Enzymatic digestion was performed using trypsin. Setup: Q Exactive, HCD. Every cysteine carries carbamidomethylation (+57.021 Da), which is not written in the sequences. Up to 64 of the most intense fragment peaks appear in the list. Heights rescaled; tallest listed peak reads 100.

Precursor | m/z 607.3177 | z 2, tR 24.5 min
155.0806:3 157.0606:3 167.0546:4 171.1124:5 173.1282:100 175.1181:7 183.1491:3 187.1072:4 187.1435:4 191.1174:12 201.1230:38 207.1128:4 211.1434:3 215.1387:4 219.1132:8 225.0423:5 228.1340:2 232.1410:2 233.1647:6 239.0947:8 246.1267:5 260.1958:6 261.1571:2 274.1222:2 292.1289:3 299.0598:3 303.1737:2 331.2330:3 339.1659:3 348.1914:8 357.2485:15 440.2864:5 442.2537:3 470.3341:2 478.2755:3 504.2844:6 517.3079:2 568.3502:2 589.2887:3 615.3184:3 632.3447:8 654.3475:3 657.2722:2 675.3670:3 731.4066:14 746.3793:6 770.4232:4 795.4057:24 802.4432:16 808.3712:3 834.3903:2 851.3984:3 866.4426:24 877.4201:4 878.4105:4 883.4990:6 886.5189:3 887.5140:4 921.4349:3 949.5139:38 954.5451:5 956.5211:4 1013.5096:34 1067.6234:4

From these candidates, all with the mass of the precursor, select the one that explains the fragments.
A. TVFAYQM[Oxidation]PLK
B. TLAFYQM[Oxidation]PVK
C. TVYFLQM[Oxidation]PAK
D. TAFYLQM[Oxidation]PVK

Option A: TVFAYQM[Oxidation]PLK. How many b and y ions does each candidate match? 9 for A, 1 for B, 2 for C and 1 for D.

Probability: 0.99
Matched peaks: 173.13 is a2; 949.51 is y8-CH4SO; 201.12 is b2; 1013.51 is y8; 866.44 is y7; 795.41 is y6; 802.44 is y7-CH4SO; 357.25 is y3; 731.41 is y6-CH4SO; 191.12 is int(FA-CO); 219.11 is int(FA); 632.34 is y5; 348.19 is b3; 504.28 is y4; 260.20 is y2; 440.29 is y4-CH4SO; 183.15 is int(PL-CO); 615.32 is y5-NH3; 292.13 is int(YQ); 211.14 is int(PL)